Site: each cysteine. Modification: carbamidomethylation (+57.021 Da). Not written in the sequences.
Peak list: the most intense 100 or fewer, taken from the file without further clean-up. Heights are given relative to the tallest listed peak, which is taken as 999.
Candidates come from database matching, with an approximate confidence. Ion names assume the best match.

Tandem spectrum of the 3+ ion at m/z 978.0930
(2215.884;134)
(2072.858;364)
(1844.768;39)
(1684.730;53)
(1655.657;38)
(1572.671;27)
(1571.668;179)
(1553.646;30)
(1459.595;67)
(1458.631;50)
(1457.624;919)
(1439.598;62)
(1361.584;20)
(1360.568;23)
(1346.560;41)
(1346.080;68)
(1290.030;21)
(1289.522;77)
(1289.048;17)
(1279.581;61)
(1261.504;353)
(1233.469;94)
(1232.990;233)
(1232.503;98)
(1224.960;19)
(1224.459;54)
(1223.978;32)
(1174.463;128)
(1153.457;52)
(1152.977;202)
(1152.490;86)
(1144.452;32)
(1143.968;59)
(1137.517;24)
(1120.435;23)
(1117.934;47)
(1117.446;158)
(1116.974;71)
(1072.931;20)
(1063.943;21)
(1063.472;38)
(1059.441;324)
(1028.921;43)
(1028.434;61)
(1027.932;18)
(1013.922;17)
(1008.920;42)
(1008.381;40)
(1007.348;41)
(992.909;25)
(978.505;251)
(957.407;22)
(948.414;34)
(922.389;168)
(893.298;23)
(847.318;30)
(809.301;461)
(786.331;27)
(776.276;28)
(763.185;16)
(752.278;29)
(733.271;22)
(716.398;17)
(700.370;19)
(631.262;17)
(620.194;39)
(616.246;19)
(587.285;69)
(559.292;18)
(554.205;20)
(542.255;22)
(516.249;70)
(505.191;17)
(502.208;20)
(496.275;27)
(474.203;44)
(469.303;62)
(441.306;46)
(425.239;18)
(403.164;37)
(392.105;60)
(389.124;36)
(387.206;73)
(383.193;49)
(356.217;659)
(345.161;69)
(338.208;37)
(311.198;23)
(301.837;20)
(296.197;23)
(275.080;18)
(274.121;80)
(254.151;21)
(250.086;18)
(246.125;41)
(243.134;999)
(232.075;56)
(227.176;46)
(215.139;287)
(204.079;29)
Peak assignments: [(243.134, "b2"), (1457.624, "y13"), (356.217, "b3"), (809.301, "y7"), (2072.858, "y19"), (1261.504, "y11"), (1059.441, "y9"), (215.139, "a2"), (1571.668, "y14"), (922.389, "y8"), (2215.884, "y20-NH3"), (1174.463, "y10"), (1232.503, "y22++"), (1152.490, "y21++"), (274.121, "int LC"), (387.206, "int LLC"), (1116.974, "y20++"), (516.249, "int ELLC"), (345.161, "int LCA"), (1439.598, "y13-H2O"), (469.303, "b4"), (1028.434, "y19-NH3++"), (392.105, "int CAC"), (1143.968, "y21-NH3++"), (232.075, "y2-H2O"), (1684.730, "y15"), (1458.631, "y13 isotope"), (441.306, "a4"), (227.176, "int LL"), (246.125, "int LC-CO"), (1844.768, "y16"), (338.208, "b3-H2O"), (389.124, "int CGGN"), (1223.978, "y22-NH3++"), (1553.646, "y14-H2O"), (752.278, "y6"), (1572.671, "y14 isotope"), (786.331, "y14++"), (1360.568, "y12"), (502.208, "int NCLN"), (700.370, "b6"), (275.080, "int NC"), (1027.932, "y19-H2O++"), (250.086, "y2"), (1289.048, "y23++"), (631.262, "y11++"), (505.191, "int LCAC")]
Best hit: IELLCACGGNCLNPVSDHIGRCDAAC
Assignment confidence: secure, 99%
Next best: n/a
Mods: only the fixed ones
Molecular formula: C116H190N38O41S5
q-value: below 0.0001
Protein match: Uncharacterized protein (SMACR_07978, A0A8S8ZTL5)
Location: 214-239
Taxon: Sordaria macrospora
Measured neutral mass: 2931.257 Da

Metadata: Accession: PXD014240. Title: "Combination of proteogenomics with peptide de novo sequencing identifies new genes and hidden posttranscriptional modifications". Derived from Sordaria macrospora. Experimental condition: strain: R19027 (wild type); genotype: wild type; genome: PRJNA391581; material: mycelium; time: 7 days; medium: BMM liquid medium; method: trypsin digestion, pH 8. Proteolysis was carried out with trypsin.